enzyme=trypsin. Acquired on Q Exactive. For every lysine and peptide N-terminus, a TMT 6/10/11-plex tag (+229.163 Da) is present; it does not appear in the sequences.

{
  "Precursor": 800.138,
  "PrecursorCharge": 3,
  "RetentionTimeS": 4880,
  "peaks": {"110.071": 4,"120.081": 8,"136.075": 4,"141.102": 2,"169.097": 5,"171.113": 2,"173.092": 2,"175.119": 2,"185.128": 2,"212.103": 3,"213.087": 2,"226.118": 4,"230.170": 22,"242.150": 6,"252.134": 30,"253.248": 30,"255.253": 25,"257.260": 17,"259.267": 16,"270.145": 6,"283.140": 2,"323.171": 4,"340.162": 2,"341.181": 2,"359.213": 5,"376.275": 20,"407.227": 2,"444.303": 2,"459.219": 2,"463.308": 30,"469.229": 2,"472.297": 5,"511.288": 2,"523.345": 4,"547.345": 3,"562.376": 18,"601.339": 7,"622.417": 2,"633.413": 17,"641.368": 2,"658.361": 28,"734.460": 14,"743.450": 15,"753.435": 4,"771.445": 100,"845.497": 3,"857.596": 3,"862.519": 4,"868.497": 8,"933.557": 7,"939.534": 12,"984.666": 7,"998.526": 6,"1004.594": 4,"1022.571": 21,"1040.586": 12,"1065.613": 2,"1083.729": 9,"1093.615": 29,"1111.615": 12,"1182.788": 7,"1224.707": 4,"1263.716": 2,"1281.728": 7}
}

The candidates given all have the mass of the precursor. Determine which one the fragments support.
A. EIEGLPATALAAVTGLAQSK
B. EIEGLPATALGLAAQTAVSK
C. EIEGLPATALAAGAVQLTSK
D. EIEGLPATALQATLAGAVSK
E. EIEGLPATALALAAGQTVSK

The answer is B, EIEGLPATALGLAAQTAVSK. The b and y ion matches total 13 for A, 19 for B, 12 for C, 14 for D and 13 for E.

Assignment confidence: 0.99
Peak identities: 376.275: y1, 463.308: y2, 562.376: y3, 633.413: y4, 734.460: y5, 862.519: y6, 933.557: y7, 1004.594: y8, 359.213: b1, 472.297: b2, 601.339: b3, 658.361: b4, 771.445: b5, 868.497: b6, 939.534: b7, 1040.586: b8, 1111.615: b9, 1224.707: b10, 1281.728: b11, 845.497: y6-NH3, 753.435: b5-H2O, 1022.571: b8-H2O, 1093.615: b9-H2O, 1263.716: b11-H2O, 444.303: a2, 743.450: a5, 141.102: internal PA-CO, 169.097: internal PA, 171.113: internal GL, 173.092: internal AT, 185.128: internal AL, 242.150: internal ALG, 252.134: internal PAT-H2O, 270.145: internal PAT, 341.181: internal PATA, 511.288: internal PATALG, 230.170: whole tag